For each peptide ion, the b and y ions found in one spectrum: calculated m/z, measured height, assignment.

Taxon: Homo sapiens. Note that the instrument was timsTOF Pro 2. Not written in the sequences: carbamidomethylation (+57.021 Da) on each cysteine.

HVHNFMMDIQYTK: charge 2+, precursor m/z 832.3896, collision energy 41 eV
411.224   999 "y3"
539.282   188 "y4"
635.305   673 "b5"
766.345   959 "b6"
767.393   594 "y6"

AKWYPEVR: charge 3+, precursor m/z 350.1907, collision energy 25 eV
250.645   999 "y4++"
274.187   742 "y2"
386.219   728 "b3"
403.230   368 "y3"
500.283   916 "y4"
549.282   576 "b4"
663.346   687 "y5"
849.425   312 "y6"

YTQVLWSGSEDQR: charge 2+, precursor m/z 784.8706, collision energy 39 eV
303.178   460 "y2"
393.177   656 "b3"
492.245   999 "b4"
547.247   237 "y4"
605.329   517 "b5"
634.279   298 "y5"
691.301   730 "y6"
778.333   974 "y7"
791.409   549 "b6"
878.441   393 "b7"
935.462   32 "b8"
964.412   393 "y8"
1022.494   333 "b9"
1077.496   514 "y9"
1176.564   559 "y10"
1304.623   113 "y11"

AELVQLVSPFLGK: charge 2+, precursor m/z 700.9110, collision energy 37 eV
314.171   320 "b3"
317.218   288 "y3"
413.239   173 "b4"
464.287   253 "y4"
541.298   203 "b5"
561.340   341 "y5"
648.372   823 "y6"
654.382   461 "b6"
747.440   999 "y7"
753.451   270 "b7"
840.483   276 "b8"
860.524   879 "y8"
988.583   793 "y9"
1087.651   320 "y10"
1200.735   82 "y11"

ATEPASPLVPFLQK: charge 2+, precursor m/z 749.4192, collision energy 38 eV
557.257   372 "b6"
632.377   709 "y5"
941.582   999 "y8"
1028.614   604 "y9"
1099.651   209 "y10"
1196.704   534 "y11"

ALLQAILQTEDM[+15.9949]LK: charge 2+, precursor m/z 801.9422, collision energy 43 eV
298.213   700 "b3"
407.232   348 "y3"
426.271   288 "b4"
497.308   402 "b5"
522.259   510 "y4"
610.392   375 "b6"
651.302   434 "y5"
723.476   342 "b7"
752.349   722 "y6"
880.408   407 "y7"
993.492   999 "y8"
1106.576   657 "y9"
1177.613   266 "y10"
1305.672   337 "y11"